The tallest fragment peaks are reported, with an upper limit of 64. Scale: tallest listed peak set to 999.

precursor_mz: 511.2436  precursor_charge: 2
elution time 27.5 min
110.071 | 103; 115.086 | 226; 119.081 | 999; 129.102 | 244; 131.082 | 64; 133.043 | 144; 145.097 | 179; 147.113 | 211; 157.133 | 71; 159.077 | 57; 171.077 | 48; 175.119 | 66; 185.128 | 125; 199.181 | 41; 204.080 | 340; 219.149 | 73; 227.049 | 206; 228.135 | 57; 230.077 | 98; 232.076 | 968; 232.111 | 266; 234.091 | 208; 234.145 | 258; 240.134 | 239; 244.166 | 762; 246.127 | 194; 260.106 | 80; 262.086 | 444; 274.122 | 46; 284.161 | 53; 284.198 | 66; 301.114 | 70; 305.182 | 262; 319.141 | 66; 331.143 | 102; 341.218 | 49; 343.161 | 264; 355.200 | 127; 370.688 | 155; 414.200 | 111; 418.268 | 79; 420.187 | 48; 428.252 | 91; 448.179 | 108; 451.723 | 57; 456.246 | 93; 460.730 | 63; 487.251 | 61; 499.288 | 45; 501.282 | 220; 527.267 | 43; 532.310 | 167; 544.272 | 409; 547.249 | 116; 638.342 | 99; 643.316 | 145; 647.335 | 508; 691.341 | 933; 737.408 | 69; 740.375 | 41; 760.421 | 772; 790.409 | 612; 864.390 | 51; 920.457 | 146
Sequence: AC[Carbamidomethyl]VFGNEPK
P(correct): 0.99
Next best: none found
PTMs: carbamidomethylation on C2 | Chemical formula: C44H68N12O14S | Monoisotopic mass: 1020.4699 Da | Mass error: +2.7 ppm | Share of listed intensity explained: 38% | Bond coverage: 6 of 8 | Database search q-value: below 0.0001 | Organism: Homo sapiens | Order not fixed by the main ion series: A1-C2, N6-E7
Peaks accounted for: y1-H2O = 129.102; C(cam) immonium = 133.043; y1 = 147.113; a2 = 204.080; b2 = 232.076; y2 = 244.166; int GNE = 301.114; int FGN = 319.141; b3 = 331.143; y3-H2O = 355.200; y4 = 487.251; y5 = 544.272; y6 = 691.341; y7 = 790.409

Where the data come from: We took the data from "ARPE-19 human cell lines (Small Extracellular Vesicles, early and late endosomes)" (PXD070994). Sample species: Homo sapiens. Sample conditions: strain: ARPE-19; material: late endosomes; genotype: wild type. The enzyme used for digestion was trypsin. Instrument | Q Exactive HF.